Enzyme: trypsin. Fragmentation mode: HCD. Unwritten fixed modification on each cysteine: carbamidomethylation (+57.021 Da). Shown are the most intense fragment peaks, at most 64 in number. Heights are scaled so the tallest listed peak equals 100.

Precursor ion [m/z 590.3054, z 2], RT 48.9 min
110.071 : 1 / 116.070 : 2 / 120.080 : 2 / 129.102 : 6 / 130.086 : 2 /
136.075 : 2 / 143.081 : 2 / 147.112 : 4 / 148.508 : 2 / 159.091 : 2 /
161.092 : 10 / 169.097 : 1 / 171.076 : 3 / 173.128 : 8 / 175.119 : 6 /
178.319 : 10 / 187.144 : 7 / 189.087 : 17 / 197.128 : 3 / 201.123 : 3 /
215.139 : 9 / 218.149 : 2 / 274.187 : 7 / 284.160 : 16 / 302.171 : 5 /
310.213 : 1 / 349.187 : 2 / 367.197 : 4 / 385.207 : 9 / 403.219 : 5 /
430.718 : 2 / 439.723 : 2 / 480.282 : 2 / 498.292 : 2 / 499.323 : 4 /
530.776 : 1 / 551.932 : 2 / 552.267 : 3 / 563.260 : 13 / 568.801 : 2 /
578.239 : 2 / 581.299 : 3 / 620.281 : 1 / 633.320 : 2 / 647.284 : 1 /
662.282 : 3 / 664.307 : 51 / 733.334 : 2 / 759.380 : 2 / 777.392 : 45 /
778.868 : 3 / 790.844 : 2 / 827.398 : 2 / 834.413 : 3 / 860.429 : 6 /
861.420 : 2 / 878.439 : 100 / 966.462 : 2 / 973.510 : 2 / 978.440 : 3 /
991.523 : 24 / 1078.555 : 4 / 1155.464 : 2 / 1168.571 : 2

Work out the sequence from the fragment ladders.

Precursor m/z = 590.3054, charge = 2+, neutral mass = 1178.596 Da.

y series, read from the C-terminus, beginning at water plus a proton (19.018):
y1 175.119: +156.101 = R
y2 274.187: +99.068 = V
y4 563.260: +289.073 = tentatively C(+57.02) + E, order unknown
y5 664.307: +101.047 = T
y7 878.439: +214.132 = tentatively L/I + T, order unknown
y8 991.523: +113.084 = L/I
y9 1078.555: +87.032 = S
Intact peptide (MH+) less the final y ion: 101.05 = T

Stepping through the b ions from the N-terminus, beginning from a proton (1.007):
b2 189.087: +188.080 = tentatively G + M, or S + T, order unknown
b3 302.171: +113.084 = L/I
b4 403.219: +101.048 = T

b 403.219 plus y 664.307 differs from the neutral mass plus two protons by 113.08 = L/I

These steps get as far as TSLTLT<gap 289.073>VR, leaving the gaps open. Each L may be isoleucine.

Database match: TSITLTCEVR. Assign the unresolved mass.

289.073 = C[Carbamidomethyl]E (calculated 289.073)
The whole peptide comes to 1178.597 Da, against 1178.596 measured.

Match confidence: 0.99
Labelled peaks: 175.119 [y1], 274.187 [y2], 563.260 [y4], 664.307 [y5], 878.439 [y7], 439.723 [y7^2+], 991.523 [y8], 1078.555 [y9], 189.087 [b2], 302.171 [b3], 403.219 [b4], 647.284 [y5-NH3], 860.429 [y7-H2O], 861.420 [y7-NH3], 430.718 [y7-H2O^2+], 973.510 [y8-H2O], 530.776 [y9-H2O^2+], 171.076 [b2-H2O], 284.160 [b3-H2O], 385.207 [b4-H2O], 498.292 [b5-H2O], 161.092 [a2], 581.299 [prec-H2O^2+], 173.128 [internal-SI-CO], 187.144 [internal-IT-CO], 197.128 [internal-IT-H2O], 201.123 [internal-SI], 215.139 [internal-IT]